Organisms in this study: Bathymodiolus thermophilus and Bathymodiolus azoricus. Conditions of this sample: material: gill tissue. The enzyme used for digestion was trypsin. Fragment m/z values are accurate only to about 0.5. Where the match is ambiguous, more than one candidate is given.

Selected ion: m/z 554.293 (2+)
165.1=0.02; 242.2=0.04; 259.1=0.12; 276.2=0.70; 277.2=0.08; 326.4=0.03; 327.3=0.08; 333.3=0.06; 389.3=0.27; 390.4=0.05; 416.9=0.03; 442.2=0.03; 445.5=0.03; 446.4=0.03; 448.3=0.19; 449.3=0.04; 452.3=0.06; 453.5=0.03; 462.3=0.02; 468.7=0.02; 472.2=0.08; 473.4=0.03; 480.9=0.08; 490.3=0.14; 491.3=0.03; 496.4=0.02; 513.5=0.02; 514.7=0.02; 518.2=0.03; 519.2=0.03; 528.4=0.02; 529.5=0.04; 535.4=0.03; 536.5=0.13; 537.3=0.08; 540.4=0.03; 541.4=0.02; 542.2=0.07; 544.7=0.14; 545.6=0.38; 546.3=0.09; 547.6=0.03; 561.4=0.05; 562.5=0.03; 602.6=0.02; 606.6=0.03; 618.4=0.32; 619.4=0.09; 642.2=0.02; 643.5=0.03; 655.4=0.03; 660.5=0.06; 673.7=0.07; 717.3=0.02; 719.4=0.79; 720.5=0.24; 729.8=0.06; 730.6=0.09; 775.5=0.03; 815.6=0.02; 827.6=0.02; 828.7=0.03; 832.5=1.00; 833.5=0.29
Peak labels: {"333.3": "y3 +SAR", "448.3": "y4 +D", "561.4": "y5 +I", "618.4": "y6 +G", "719.4": "y7 +T", "832.5": "y8 +I", "480.9": "y9^2 +Q", "276.2": "b2 +FQ", "389.3": "b3 +I", "490.3": "b4 +T", "660.5": "b6 +GI", "775.5": "b7 +D", "259.1": "b2-NH3", "472.2": "b4-H2O", "462.3": "a4", "545.6": "prec-H2O^2", "390.4": "b3+i", "449.3": "y4+i", "491.3": "b4+i", "619.4": "y6+i", "720.5": "y7+i", "833.5": "y8+i"}
First choice: FQITGIDSAR, probability 0.99
Modified residues: none
Calculated monoisotopic mass: 1106.5720 Da
Bonds covered: 7 of 9
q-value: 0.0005